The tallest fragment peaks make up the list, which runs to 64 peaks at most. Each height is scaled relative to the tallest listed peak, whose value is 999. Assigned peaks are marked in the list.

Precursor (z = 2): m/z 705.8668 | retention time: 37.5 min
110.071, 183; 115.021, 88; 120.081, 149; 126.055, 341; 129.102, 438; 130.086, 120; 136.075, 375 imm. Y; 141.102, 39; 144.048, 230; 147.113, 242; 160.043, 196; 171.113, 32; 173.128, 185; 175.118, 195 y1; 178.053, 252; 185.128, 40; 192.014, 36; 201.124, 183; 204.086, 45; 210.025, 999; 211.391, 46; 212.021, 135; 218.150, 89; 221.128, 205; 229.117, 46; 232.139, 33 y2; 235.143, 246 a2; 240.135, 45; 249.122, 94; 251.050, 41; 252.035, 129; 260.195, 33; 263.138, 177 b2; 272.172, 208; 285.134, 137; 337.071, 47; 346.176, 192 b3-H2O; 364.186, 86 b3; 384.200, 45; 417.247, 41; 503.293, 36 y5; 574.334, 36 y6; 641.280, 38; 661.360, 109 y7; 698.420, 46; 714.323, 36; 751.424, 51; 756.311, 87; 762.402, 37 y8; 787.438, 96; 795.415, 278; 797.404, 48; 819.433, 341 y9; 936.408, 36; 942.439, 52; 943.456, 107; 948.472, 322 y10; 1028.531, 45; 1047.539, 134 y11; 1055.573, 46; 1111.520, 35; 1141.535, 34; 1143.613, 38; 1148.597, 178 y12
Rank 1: VYTVEGTSATAVGR
Confidence: confident, 99%
Modified residues: none; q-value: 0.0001; Measured neutral mass: 1409.719 Da

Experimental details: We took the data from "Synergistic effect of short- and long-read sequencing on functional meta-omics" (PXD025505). Proteolytic enzyme: trypsin. Instrument | Q Exactive HF.